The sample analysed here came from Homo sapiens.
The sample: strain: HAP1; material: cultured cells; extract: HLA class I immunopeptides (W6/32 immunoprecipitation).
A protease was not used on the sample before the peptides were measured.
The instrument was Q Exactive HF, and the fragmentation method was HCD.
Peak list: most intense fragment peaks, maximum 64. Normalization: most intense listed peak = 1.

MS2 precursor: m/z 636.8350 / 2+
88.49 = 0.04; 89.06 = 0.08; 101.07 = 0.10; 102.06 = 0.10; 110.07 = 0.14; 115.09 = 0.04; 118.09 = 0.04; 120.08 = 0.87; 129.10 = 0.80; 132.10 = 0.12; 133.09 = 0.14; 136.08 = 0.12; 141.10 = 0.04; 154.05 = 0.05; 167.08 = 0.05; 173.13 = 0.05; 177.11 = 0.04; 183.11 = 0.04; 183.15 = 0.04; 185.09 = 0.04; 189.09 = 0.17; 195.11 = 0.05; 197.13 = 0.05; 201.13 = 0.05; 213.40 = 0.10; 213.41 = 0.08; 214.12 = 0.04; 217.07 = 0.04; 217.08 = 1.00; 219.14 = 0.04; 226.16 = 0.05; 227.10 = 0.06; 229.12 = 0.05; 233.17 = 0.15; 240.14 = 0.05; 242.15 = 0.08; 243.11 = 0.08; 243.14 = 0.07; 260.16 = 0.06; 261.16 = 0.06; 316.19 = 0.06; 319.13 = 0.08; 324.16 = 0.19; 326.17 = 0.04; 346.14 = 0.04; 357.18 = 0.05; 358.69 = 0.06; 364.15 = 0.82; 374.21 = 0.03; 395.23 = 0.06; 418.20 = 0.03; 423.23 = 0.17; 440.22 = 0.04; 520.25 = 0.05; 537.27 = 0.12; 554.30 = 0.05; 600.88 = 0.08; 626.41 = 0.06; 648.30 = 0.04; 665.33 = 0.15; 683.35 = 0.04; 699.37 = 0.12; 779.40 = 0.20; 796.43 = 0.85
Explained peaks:
132.10: y1
260.16: y2
374.21: y3
699.37: y6
796.43: y7
217.08: b2
364.15: b3
242.15: y2-H2O
243.14: y2-NH3
357.18: y3-NH3
779.40: y7-NH3
346.14: b3-H2O
189.09: a2
195.11: int PP
201.13: int EV-CO
214.12: int VN
227.10: int PE
229.12: int EV
233.17: int FL-CO
243.11: int NQ
261.16: int FL
324.16: int PPE
326.17: int PEV
423.23: int PPEV
440.22: int PEVN
537.27: int PPEVN
665.33: int PPEVNQ
101.07: imm(Q)
102.06: imm(E)
120.08: imm(F)
Candidate: SEFLPPEVNQL
Confidence in the match: 99%
Chemical formula: C58H89N13O19 | Calculated mass: 1271.6398 Da | Cleavages seen: 7 of 10 | Protein's organism: Homo sapiens